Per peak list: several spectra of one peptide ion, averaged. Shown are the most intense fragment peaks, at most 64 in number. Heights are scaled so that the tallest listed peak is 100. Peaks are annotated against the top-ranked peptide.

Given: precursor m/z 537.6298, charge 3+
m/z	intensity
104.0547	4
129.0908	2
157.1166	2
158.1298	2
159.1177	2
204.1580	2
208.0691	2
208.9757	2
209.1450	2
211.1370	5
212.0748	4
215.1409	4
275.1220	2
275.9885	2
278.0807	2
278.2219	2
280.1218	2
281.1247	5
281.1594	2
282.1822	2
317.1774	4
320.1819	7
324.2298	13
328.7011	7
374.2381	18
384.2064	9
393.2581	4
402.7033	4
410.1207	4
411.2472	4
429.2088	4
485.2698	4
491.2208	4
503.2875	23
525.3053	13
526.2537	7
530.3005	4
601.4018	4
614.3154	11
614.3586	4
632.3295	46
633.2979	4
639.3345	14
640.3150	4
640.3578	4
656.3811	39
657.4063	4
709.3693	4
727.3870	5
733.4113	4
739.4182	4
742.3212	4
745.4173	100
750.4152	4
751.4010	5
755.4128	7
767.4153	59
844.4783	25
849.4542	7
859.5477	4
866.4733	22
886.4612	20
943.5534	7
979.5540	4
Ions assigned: y3 2+ = 159.1177, y4 = 374.2381, y5 = 503.2875, y6 = 632.3295, y7 = 745.4173, y8 = 844.4783, b2 = 211.1370, b3 = 324.2298, b4 = 411.2472, b5 = 525.3053, b6 = 639.3345, b7 = 767.4153, b8 = 866.4733, b9 = 979.5540, y5-H2O = 485.2698, y6-H2O = 614.3154, y7-H2O = 727.3870, b4-H2O = 393.2581, b8-NH3 = 849.4542, a7 = 739.4182, LSNN internal = 429.2088
Peptide candidates:
1) IPLSNNQVIEEGLGK, confident
Elemental formula: C70H119N19O24 | Monoisotopic mass: 1609.8675 Da | Intensity explained: 65% | Bonds covered: 11 of 14 | Stretches of unproven order: I1-P2, L13-K15

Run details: Sample organism: Zea mays. Method used for fragmentation: CID.